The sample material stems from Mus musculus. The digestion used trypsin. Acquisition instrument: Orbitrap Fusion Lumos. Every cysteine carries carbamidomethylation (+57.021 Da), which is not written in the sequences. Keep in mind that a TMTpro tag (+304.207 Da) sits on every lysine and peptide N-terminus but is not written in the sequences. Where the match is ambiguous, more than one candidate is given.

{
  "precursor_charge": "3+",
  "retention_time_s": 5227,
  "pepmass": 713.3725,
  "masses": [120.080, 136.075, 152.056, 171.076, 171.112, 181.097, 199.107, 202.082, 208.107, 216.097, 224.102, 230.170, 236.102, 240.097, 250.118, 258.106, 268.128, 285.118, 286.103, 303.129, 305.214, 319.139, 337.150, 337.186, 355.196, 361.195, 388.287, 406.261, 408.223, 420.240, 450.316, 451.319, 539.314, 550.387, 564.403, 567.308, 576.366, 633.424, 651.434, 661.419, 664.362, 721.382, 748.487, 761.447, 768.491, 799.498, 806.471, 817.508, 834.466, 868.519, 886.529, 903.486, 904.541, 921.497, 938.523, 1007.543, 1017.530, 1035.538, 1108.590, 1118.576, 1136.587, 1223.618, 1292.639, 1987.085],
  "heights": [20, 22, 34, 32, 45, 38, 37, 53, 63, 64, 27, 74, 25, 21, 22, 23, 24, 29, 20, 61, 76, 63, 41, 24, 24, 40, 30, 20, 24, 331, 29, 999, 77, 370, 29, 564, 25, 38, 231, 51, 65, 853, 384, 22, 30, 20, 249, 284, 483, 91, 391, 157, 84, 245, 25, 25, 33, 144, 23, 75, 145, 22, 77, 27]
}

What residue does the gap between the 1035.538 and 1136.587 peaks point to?
The spacing of 101.049 matches threonine (T), whose residue mass is 101.048.

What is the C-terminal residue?
The residue is lysine (K).

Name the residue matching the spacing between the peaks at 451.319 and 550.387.
Gap: 99.068 | Match: valine (V) | Residue mass: 99.068

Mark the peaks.
y1 451.319, y2 550.387, y3 651.434, y4 748.487, b1 420.240, b2 567.308, b3 664.362, b4 721.382, b5 834.466, b6 921.497, b7 1035.538, b8 1136.587, b9 1223.618, y3-H2O 633.424, y5-H3PO4 817.508, y6-H3PO4 904.541, b6-H2O 903.486, b7-H2O 1017.530, b8-H2O 1118.576, b10-H3PO4 1292.639, a2 539.314, a5 806.471, a7 1007.543, a8 1108.590, internal-GI 171.112, internal-PT-H2O 181.097, internal-PT 199.107, internal-SN 202.082, internal-NT 216.097, internal-SNT-H2O 285.118, internal-SNT 303.129, internal-PGIS 355.196, Imm-F 120.080, cleaved tag 305.214

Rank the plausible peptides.
DFPGISNTSS[Phospho]PTVK
Confidence in the match: 0.99

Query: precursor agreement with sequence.
The theoretical m/z is 713.3724, which gives an error of +0.2 ppm.

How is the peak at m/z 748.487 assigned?
The peak at m/z 748.487 belongs to y4, i.e. the last 4 residues (PTVK), charge 1+.

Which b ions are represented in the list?
b1, b2, b3, b4, b5, b6, b7, b8 and b9.

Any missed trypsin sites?
Zero missed sites.